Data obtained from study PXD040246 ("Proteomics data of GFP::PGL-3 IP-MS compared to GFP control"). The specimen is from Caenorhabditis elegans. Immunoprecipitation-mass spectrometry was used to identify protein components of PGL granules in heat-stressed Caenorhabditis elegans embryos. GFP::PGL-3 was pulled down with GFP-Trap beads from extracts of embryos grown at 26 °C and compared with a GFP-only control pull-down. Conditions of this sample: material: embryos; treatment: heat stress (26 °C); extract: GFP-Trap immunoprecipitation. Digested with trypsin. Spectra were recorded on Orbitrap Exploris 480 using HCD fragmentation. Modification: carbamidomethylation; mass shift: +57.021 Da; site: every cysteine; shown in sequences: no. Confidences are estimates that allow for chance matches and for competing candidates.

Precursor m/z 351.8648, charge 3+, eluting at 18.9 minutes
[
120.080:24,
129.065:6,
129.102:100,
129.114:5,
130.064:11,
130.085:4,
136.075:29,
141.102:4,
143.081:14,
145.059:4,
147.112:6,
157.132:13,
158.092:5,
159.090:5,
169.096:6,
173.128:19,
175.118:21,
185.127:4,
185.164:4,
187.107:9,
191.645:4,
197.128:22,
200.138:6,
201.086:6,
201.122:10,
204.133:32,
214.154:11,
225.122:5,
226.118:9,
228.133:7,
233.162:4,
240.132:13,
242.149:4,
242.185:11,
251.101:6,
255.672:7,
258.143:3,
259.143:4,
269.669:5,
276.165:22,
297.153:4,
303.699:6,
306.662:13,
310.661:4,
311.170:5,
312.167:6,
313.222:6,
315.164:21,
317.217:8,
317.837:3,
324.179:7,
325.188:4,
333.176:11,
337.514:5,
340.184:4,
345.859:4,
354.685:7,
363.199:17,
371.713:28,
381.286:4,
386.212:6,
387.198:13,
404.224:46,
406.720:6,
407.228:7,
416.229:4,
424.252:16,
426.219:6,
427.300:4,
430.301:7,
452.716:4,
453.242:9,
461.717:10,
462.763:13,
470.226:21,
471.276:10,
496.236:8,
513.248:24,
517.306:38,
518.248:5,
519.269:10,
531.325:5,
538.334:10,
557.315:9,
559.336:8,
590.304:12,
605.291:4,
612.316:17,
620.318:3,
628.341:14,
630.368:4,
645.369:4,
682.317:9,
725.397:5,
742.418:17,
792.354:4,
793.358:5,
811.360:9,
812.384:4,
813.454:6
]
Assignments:
y1 175.118
y3 426.219
y4 513.248
y5 612.316
y5++ 306.662
y6 725.397
y6++ 363.199
y7++ 406.720
b2 242.149
y1-NH3 158.092
b2-NH3 225.122
b3-H2O 311.170
b4-H2O 424.252
a2 214.154
parent-H2O+++ 345.859
imm R 129.114
Suggested sequence: QLSLVSNHR (99%)
Modified residues: none; Bonds covered: 6 of 8; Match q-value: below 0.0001; Protein: Protein Scribble homolog let-413 (let-413, O61967); Residues: 502-510; Order taken from the database: Q1-L2, N7-H8